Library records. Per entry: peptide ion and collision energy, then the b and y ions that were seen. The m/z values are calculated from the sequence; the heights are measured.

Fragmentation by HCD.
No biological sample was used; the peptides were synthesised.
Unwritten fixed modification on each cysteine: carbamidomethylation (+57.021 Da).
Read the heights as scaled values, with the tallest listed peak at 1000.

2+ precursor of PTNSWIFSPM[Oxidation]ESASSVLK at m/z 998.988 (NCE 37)
[147.113, 376] "y1"
[199.108, 441] "b2"
[260.197, 365] "y2"
[313.151, 602] "b3"
[359.265, 108] "y3"
[400.183, 1000] "b4"
[446.297, 355] "y4"
[533.329, 419] "y5"
[586.262, 355] "b5"
[604.366, 204] "y6"
[691.398, 387] "y7"
[699.346, 108] "b6"
[1064.529, 430] "y10"
[1151.561, 118] "y11"

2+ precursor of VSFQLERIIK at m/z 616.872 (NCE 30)
[147.113, 550] "y1"
[187.108, 230] "b2"
[260.197, 250] "y2"
[334.176, 30] "b3"
[373.281, 50] "y3"
[430.735, 470] "b7(2+)"
[450.287, 180] "y7(2+)"
[462.235, 90] "b4"
[487.277, 110] "b8(2+)"
[523.821, 970] "y8(2+)"
[529.382, 220] "y4"
[567.338, 1000] "y9(2+)"
[575.319, 50] "b5"
[658.425, 380] "y5"
[771.509, 670] "y6"
[860.462, 250] "b7"
[899.567, 450] "y7"
[973.547, 490] "b8"
[1046.636, 310] "y8"
[1086.631, 490] "b9"
[1133.668, 210] "y9"

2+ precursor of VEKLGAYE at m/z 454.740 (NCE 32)
[148.060, 1000] "y1"
[229.118, 250] "b2"
[299.682, 30] "b6(2+)"
[311.124, 510] "y2"
[357.213, 30] "b3"
[382.161, 30] "y3"
[405.206, 150] "y7(2+)"
[439.182, 60] "y4"
[470.297, 60] "b4"
[552.266, 140] "y5"
[598.356, 260] "b6"
[680.361, 920] "y6"
[761.419, 80] "b7"
[809.404, 760] "y7"

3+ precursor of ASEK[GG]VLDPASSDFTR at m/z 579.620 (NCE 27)
[159.076, 90] "b2"
[175.119, 30] "y1"
[276.167, 20] "y2"
[313.151, 10] "y5(2+)"
[315.166, 20] "b5(2+)"
[356.667, 20] "y6(2+)"
[423.235, 140] "y3"
[429.222, 50] "b7(2+)"
[440.712, 760] "y8(2+)"
[477.748, 50] "b8(2+)"
[498.225, 80] "y9(2+)"
[513.267, 30] "b9(2+)"
[530.257, 90] "b4"
[538.262, 150] "y4"
[625.294, 290] "y5"
[629.325, 250] "b5"
[712.326, 1000] "y6"
[725.370, 60] "y12(2+)"
[742.409, 120] "b6"
[783.363, 320] "y7"
[789.892, 20] "y13(2+)"
[833.408, 20] "y14(2+)"
[857.436, 350] "b7"
[880.416, 460] "y8"
[995.443, 100] "y9"
[1025.526, 40] "b9"
[1108.527, 40] "y10"
[1207.595, 20] "y11"

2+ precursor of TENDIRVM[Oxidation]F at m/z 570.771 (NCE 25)
[166.086, 80] "y1"
[231.098, 690] "b2"
[313.122, 100] "y2"
[345.140, 50] "b3"
[412.190, 70] "y3"
[414.714, 20] "b7(2+)"
[455.726, 50] "y7(2+)"
[460.167, 120] "b4"
[488.232, 170] "b8(2+)"
[520.247, 40] "y8(2+)"
[568.291, 270] "y4"
[573.251, 30] "b5"
[681.375, 260] "y5"
[729.353, 80] "b6"
[796.402, 200] "y6"
[828.421, 80] "b7"
[910.445, 1000] "y7"
[975.456, 50] "b8"
[1039.488, 30] "y8"

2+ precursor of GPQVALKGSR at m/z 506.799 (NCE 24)
[283.140, 375] "b3"
[319.172, 375] "y3"
[382.208, 250] "b4"
[429.761, 125] "y8(2+)"
[447.267, 250] "y4"
[453.246, 250] "b5"
[478.288, 250] "y9(2+)"
[560.352, 500] "y5"
[566.330, 250] "b6"
[631.389, 1000] "y6"
[730.457, 625] "y7"
[858.516, 250] "y8"

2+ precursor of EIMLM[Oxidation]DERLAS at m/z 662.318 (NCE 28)
[106.050, 80] "y1"
[177.087, 120] "y2"
[243.134, 780] "b2"
[290.171, 30] "y3"
[374.174, 300] "b3"
[419.192, 50] "y7(2+)"
[446.272, 160] "y4"
[475.734, 320] "y8(2+)"
[487.258, 80] "b4"
[517.736, 200] "b8(2+)"
[541.254, 400] "y9(2+)"
[574.278, 150] "b9(2+)"
[575.315, 270] "y5"
[597.797, 20] "y10(2+)"
[609.797, 60] "b10(2+)"
[634.294, 20] "b5"
[690.342, 540] "y6"
[837.377, 1000] "y7"
[950.461, 770] "y8"
[1034.464, 90] "b8"
[1081.502, 670] "y9"
[1147.549, 70] "b9"